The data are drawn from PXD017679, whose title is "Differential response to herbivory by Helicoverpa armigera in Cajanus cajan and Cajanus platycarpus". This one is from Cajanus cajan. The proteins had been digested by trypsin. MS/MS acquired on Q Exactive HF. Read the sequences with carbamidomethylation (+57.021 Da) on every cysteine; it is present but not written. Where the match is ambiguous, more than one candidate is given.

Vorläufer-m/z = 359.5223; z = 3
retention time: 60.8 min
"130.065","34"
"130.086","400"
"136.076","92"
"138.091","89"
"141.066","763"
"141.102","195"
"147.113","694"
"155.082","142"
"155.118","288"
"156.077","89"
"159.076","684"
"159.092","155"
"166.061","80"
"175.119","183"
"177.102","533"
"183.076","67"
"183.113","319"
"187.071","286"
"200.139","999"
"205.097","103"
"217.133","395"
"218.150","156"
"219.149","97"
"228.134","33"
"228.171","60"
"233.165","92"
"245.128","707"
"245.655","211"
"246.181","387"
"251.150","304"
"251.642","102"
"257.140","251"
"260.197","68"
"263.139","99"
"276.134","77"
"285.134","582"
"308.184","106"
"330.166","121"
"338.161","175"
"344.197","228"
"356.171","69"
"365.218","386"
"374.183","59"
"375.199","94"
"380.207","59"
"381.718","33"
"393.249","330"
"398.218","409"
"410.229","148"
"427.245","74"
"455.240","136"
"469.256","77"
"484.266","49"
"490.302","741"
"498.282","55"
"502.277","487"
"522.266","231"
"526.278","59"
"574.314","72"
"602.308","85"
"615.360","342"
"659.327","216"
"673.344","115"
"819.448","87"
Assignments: [(147.113, "y1"), (218.150, "y2"), (365.218, "y3"), (183.113, "y3 2+"), (502.277, "y4"), (251.642, "y4 2+"), (615.360, "y5"), (308.184, "y5 2+"), (381.718, "y6 2+"), (819.448, "y7"), (410.229, "y7 2+"), (187.071, "b2"), (130.086, "y1-NH3"), (200.139, "y2-H2O"), (484.266, "y4-H2O"), (159.076, "a2"), (276.134, "internal AGF"), (356.171, "internal HFA"), (398.218, "internal FLH"), (455.240, "internal GFLH"), (469.256, "internal LHFA")]
Candidates:
  GEAGFLHFAK: almost certain, 99%
Mods: none
Molecular formula: C51H73N13O13
Calculated monoisotopic mass: 1075.5451 Da
Error: -0.0 ppm
Intensity explained: 41%
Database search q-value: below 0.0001
From protein: diaminopimelate epimerase (KK1_010037, A0A151TUP8)
Position in protein: 71-80
Organism: Cajanus cajan
Neutral mass: 1075.545 Da